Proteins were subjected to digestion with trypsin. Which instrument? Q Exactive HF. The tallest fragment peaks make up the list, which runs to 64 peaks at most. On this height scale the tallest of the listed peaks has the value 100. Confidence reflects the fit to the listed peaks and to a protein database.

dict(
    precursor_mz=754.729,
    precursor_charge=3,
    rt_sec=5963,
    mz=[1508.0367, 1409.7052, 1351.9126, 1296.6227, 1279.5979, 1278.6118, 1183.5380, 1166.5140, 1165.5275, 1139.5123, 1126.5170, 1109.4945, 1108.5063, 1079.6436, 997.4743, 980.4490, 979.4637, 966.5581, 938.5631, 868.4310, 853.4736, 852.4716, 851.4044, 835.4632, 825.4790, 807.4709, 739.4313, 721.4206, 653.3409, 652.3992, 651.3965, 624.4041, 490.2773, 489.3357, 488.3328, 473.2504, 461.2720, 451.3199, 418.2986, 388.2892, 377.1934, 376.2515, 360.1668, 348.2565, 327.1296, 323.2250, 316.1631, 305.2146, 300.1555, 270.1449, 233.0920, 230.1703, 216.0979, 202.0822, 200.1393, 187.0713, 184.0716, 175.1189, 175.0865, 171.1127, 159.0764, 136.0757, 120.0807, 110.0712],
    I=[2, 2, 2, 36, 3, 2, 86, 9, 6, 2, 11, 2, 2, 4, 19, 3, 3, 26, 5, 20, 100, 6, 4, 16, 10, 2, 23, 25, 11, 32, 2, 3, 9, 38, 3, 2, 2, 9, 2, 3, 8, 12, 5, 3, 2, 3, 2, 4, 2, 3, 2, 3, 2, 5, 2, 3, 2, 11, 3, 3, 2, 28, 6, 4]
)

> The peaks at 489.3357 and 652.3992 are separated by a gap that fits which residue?
Subtraction gives 163.0635, which matches the residue mass of tyrosine (Y) (163.0633).

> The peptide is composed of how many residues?
The peptide is 16 residues long.

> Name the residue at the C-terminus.
R, that is, arginine.

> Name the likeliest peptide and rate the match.
[+304.2071]-ALYSNILGEENTYLW[+15.9949]R (good, 90%)

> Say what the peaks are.
136.0757 [immonium Y], 159.0764 [int GE-CO], 171.1127 [int LG], 175.1189 [y1], 184.0716 [int SN-H2O], 187.0713 [int GE], 202.0822 [int SN], 216.0979 [int NT], 300.1555 [int LGE], 305.2146 [intact tag], 316.1631 [int LW[+15.9949]], 348.2565 [a1], 360.1668 [y2-NH3], 376.2515 [b1], 377.1934 [y2], 473.2504 [y3-NH3], 489.3357 [b2], 490.2773 [y3], 624.4041 [a3], 652.3992 [b3], 653.3409 [y4], 721.4206 [b4-H2O], 739.4313 [b4], 825.4790 [a5], 835.4632 [b5-H2O], 851.4044 [y6-NH3], 853.4736 [b5], 868.4310 [y6], 938.5631 [a6], 966.5581 [b6], 979.4637 [y7-H2O], 980.4490 [y7-NH3], 997.4743 [y7], 1079.6436 [b7], 1108.5063 [y8-H2O], 1109.4945 [y8-NH3], 1126.5170 [y8], 1165.5275 [y9-H2O], 1166.5140 [y9-NH3], 1183.5380 [y9], 1278.6118 [y10-H2O], 1279.5979 [y10-NH3], 1296.6227 [y10], 1409.7052 [y11]